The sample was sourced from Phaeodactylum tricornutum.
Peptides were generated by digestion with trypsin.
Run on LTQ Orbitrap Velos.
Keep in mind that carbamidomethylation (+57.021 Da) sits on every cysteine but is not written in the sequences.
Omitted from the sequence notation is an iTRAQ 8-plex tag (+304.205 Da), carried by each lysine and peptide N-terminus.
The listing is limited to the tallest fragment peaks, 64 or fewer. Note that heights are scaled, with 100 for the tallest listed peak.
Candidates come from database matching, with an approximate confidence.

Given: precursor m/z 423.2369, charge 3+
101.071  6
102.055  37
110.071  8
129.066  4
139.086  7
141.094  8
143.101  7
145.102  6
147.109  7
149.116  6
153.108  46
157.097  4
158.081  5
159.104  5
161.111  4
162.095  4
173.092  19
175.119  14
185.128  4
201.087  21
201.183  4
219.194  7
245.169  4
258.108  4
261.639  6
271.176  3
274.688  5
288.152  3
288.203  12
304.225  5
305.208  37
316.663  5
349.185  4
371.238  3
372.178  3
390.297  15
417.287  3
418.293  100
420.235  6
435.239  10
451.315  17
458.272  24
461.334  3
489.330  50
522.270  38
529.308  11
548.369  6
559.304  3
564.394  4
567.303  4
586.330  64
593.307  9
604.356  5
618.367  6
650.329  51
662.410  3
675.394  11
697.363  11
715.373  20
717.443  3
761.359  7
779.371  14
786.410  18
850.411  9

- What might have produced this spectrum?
  IAEGASM[Oxidation]LR (confident)

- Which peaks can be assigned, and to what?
  418.293 b1 | 586.330 y6-CH4SO | 650.329 y6 | 489.330 b2 | 522.270 y4 | 102.055 immonium E | 458.272 y4-CH4SO | 201.087 int(AE) | 715.373 y7-CH4SO | 173.092 int(AE-CO) | 786.410 y8-CH4SO | 390.297 a1 | 175.119 y1 | 779.371 y7 | 288.203 y2 | 675.394 b4 | 529.308 y5-CH4SO | 435.239 y3 | 593.307 y5 | 850.411 y8 | 761.359 y7-H2O | 261.639 y4 2+ | 101.071 int(GA-CO) | 316.663 y6-H2O 2+ | 129.066 int(GA) | 258.108 int(AEG) | 271.176 y2-NH3 | 371.238 y3-CH4SO | 461.334 a2 | 288.152 y5-H2O 2+

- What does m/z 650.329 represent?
  It is y6 at m/z 650.329: the last 6 residues (GASMLR), charge 1+.